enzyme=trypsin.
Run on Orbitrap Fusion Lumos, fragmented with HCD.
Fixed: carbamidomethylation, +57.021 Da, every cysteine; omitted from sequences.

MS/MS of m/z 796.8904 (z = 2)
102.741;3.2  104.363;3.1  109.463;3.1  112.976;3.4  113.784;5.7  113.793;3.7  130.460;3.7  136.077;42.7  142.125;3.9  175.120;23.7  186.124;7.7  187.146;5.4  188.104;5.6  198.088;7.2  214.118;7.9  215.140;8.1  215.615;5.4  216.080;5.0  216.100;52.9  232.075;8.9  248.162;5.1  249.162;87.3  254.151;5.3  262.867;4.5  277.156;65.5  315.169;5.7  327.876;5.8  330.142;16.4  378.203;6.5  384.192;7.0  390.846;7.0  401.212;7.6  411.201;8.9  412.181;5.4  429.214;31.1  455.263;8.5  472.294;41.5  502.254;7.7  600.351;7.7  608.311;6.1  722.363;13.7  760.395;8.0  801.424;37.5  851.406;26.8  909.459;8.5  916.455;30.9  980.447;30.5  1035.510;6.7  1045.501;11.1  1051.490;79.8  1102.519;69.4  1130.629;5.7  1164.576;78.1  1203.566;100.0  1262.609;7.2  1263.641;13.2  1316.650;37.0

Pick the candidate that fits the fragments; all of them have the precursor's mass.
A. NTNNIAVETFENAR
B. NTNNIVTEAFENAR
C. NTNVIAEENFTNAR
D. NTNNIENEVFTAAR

Option C: NTNVIAEENFTNAR.

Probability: 99%
Peak labels: 175.12 -> y1 | 188.10 -> a2 | 198.09 -> b2-H2O | 216.10 -> b2 | 315.17 -> internal TNV | 330.14 -> b3 | 411.20 -> b4-H2O | 412.18 -> b4-NH3 | 429.21 -> b4 | 608.31 -> y5 | 722.36 -> y6 | 851.41 -> y7 | 980.45 -> y8 | 1051.49 -> y9 | 1164.58 -> y10 | 1263.64 -> y11
Further peaks fit a co-eluting peptide: IYITGQDSNQPSLR, 2+, precursor 796.42. Ions: 277.16 -> b2 | 472.29 -> y4 | 600.35 -> y5 | 801.42 -> y7 | 916.46 -> y8